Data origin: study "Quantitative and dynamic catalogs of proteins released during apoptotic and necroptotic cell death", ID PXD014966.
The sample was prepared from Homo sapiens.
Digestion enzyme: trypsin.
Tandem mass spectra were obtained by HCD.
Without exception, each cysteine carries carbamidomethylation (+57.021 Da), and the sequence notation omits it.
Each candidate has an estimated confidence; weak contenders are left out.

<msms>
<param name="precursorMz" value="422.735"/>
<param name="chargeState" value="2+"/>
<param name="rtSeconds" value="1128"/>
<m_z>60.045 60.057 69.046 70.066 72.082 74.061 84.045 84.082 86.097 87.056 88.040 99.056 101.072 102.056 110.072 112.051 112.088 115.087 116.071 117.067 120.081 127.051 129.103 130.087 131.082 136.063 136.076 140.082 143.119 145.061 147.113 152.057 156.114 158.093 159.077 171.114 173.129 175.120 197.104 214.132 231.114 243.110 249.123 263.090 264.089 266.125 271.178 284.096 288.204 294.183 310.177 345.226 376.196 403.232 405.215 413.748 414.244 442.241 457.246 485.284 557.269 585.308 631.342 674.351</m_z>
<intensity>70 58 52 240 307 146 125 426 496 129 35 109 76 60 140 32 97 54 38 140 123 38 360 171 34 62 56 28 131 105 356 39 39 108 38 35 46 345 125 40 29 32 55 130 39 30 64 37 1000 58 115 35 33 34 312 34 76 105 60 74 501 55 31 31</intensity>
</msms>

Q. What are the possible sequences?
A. GRLDDIR, probability 85%

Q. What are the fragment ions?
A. 86.097 (immonium L/I); 88.040 (immonium D); 112.088 (immonium R-NH3); 158.093 (y1-NH3); 175.120 (y1); 197.104 (b2-NH3); 214.132 (b2); 271.178 (y2-NH3); 288.204 (y2); 403.232 (y3); 414.244 (a4); 442.241 (b4); 557.269 (b5); 631.342 (y5)